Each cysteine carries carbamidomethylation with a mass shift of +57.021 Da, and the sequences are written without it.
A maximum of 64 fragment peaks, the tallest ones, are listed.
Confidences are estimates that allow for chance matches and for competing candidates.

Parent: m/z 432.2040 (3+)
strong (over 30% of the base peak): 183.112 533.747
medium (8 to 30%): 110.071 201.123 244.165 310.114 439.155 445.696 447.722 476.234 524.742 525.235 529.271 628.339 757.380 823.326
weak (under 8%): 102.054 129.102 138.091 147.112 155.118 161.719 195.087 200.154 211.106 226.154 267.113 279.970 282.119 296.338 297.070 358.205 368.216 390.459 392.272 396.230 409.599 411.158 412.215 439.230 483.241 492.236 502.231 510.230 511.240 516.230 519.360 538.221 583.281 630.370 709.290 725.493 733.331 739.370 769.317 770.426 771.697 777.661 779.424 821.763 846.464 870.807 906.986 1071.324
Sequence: EVN(deam)GHEVGNNPK, probability 0.99
Precursor mass error: -3.7 ppm
Intensity explained: 65%
Cleavages seen: 10 of 11
Source protein: Protein PALS2 (PALS2, Q9NZW5)
Protein positions: 177-188
Protein's organism: Homo sapiens
Order not fixed by the main ion series: G8-N9
Fragment assignments:
102.054 a_1
110.071 Imm-H
129.102 y_1-18
147.112 y_1
195.087 int GH
201.123 a_2
211.106 b_2-18
226.154 y_2-18
244.165 y_2
310.114 int N(deam)GH
358.205 y_3
439.155 int N(deam)GHE
447.722 y_8^2+
476.234 y_9^2+
510.230 a_5
524.742 y_10-18^2+
525.235 y_10-17^2+
529.271 y_5
533.747 y_10^2+
538.221 b_5
583.281 y_11^2+
628.339 y_6
739.370 y_7-18
757.380 y_7

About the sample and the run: Origin (species): Homo sapiens. The enzyme used for digestion was trypsin. For these spectra the fragmentation method was HCD.